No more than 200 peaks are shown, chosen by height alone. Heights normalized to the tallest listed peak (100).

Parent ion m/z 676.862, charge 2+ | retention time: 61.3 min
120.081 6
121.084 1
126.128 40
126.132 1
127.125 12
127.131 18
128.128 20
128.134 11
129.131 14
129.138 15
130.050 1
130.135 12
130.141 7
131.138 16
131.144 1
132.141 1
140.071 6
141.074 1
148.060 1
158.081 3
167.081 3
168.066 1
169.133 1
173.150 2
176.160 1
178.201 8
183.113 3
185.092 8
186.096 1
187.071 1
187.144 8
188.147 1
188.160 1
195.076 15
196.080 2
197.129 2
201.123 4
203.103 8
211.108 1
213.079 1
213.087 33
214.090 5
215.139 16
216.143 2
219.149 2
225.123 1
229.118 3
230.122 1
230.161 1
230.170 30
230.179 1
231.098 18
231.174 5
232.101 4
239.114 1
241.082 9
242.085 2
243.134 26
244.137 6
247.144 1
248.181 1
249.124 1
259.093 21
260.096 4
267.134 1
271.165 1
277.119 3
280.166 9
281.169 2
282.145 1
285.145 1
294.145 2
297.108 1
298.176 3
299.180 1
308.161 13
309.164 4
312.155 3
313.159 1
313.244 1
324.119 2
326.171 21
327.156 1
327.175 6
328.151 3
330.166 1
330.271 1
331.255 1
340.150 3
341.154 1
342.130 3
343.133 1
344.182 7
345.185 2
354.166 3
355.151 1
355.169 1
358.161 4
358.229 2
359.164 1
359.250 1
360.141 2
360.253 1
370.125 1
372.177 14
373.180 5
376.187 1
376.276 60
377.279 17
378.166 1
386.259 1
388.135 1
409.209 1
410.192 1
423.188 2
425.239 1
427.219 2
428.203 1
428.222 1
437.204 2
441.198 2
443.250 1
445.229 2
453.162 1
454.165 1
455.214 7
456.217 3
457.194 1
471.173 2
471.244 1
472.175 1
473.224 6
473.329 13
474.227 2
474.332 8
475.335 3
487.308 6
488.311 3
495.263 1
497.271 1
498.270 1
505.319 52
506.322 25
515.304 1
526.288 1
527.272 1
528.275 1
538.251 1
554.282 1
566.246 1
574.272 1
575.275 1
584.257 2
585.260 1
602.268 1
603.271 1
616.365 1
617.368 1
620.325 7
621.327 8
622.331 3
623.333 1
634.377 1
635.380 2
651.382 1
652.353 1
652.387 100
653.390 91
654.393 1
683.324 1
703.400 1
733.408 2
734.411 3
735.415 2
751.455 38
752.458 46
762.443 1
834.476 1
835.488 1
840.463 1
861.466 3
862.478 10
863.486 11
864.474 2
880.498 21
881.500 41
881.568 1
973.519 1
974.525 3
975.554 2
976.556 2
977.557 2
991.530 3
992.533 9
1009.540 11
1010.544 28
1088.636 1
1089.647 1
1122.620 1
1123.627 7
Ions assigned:
- 376.276: y1 +K[TMT6plex]
- 505.319: y2 +E
- 652.387: y3 +F
- 751.455: y4 +V
- 880.498: y5 +E
- 1009.540: y6 +E
- 1122.620: y7 +L
- 231.098: b2 +ET
- 344.182: b3 +L
- 473.224: b4 +E
- 602.268: b5 +E
- 359.250: y1-NH3
- 487.308: y2-H2O
- 634.377: y3-H2O
- 991.530: y6-H2O
- 213.087: b2-H2O
- 326.171: b3-H2O
- 455.214: b4-H2O
- 584.257: b5-H2O
- 683.324: b6-H2O
- 203.103: a2
- 445.229: a4
- 574.272: a5
- 187.144: int TL-CO
- 197.129: int TL-H2O
- 201.123: int EV-CO
- 211.108: int EV-H2O
- 215.139: int TL
- 219.149: int VF-CO
- 225.123: int LE-H2O
- 229.118: int EV
- 241.082: int EE-H2O
- 243.134: int LE
- 247.144: int VF
- 249.124: int FE-CO
- 259.093: int EE
- 277.119: int FE
- 340.150: int EEV-H2O
- 354.166: int LEE-H2O
- 358.161: int EEV
- 372.177: int LEE
- 376.187: int EVF
- 471.244: int LEEV
- 120.081: imm(F)
- 230.170: intact tag
- 126.128: reporter ion
- 126.132: reporter ion
- 127.125: reporter ion
- 127.131: reporter ion
- 128.128: reporter ion
- 128.134: reporter ion
- 129.131: reporter ion
- 129.138: reporter ion
- 130.135: reporter ion
- 130.141: reporter ion
- 131.138: reporter ion
- 131.144: reporter ion
- 121.084: imm(F) 13C
- 132.141: reporter ion 13C
- 188.147: int TL-CO 13C
- 214.090: b2-H2O 13C
- 216.143: int TL 13C
- 230.122: int EV 13C
- 231.174: intact tag 13C
- 232.101: b2 13C
- 242.085: int EE-H2O 13C
- 244.137: int LE 13C
- 260.096: int EE 13C
- 327.175: b3-H2O 13C
- 341.154: int EEV-H2O 13C
- 345.185: b3 13C
- 355.169: int LEE-H2O 13C
- 359.164: int EEV 13C
- 373.180: int LEE 13C
- 377.279: y1 13C
- 456.217: b4-H2O 13C
- 474.227: b4 13C
- 488.311: y2-H2O 13C
- 506.322: y2 13C
- 585.260: b5-H2O 13C
- 603.271: b5 13C
Best candidate: ETLEEVFEK[TMT6plex] (high)
PTMs: a TMT 6/10/11-plex tag on K9
Molecular formula: C58[13C]4H98N11[15N]O21
Calculated monoisotopic mass: 1351.7074 Da
Explained intensity: 63%
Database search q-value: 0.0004
Protein: Nucleolin (Ncl, P09405)
Residues: 501-509
Stretches of unproven order: E1-T2

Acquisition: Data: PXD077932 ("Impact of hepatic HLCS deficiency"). The biological source of the sample is Mus musculus. Experimental condition: run type: fraction series; material: liver; genotype: Hlcs floxed; time: 24 h fasted; tmt mix: eGFP-injected control and iCre-injected Hlcs liver knockout; fraction: 8. enzyme=trypsin. For these measurements the instrument was Orbitrap Fusion Lumos and fragmentation was done by HCD.